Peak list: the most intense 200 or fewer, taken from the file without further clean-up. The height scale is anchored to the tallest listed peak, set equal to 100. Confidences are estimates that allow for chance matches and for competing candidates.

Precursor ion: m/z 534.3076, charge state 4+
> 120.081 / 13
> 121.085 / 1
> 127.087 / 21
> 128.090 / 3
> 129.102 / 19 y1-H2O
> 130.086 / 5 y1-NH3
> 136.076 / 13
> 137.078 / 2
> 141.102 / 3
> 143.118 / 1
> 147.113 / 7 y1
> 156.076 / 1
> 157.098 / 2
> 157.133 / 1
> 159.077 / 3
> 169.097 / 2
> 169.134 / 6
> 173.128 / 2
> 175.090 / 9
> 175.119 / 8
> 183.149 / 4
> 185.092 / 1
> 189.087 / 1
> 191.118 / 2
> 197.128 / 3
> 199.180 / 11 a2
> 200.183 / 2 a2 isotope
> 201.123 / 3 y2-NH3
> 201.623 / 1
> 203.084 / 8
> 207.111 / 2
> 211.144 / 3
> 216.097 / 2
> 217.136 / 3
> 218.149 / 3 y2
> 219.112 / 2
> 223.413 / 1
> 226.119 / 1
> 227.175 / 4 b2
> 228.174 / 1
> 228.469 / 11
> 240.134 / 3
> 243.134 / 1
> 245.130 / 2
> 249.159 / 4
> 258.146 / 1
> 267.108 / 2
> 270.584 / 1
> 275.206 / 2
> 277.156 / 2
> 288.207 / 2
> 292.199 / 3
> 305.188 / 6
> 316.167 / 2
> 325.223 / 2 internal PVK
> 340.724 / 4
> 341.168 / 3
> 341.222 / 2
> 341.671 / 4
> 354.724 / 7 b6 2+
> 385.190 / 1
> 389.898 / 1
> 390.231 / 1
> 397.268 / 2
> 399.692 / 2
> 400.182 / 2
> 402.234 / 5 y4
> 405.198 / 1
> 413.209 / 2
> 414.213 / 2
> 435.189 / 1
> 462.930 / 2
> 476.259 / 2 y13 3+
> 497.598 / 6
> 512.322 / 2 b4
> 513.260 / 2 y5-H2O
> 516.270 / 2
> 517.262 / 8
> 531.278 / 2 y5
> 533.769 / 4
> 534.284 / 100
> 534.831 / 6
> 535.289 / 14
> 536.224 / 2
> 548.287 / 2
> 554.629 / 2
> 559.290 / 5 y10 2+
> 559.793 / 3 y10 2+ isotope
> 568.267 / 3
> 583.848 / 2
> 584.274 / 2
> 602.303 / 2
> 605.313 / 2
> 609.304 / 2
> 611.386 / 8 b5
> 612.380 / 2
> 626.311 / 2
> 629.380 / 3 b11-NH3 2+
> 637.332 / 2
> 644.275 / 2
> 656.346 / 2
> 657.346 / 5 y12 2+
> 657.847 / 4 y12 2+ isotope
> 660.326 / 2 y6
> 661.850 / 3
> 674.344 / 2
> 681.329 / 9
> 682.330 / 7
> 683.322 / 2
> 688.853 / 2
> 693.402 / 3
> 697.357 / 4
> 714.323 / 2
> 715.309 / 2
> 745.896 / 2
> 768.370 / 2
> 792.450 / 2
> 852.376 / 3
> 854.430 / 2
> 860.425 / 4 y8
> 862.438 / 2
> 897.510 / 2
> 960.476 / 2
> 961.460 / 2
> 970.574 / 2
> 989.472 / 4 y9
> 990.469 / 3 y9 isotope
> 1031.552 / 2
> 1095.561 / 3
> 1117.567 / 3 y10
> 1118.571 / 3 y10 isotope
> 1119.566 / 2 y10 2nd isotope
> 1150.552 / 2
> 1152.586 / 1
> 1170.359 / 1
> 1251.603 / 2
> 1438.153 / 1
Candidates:
1. LLERVPIPVKESIEEPSAK (99%)
Modified residues: none; Formula: C96H164N24O30; Monoisotopic mass: 2133.2045 Da; Bond coverage: 13 of 18; Order not fixed by the main ion series: E3-R4, P8-V9, S12-I13, P16-S17

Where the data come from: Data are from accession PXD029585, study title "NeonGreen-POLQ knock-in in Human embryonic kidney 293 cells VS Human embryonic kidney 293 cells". Sample origin: Homo sapiens. Experimental condition: strain: HEK-293T; material: nuclear extract; extract: mNeonGreen-Trap immunoprecipitation. Digested with trypsin. The instrument was Orbitrap Exploris 480, and the fragmentation method was HCD.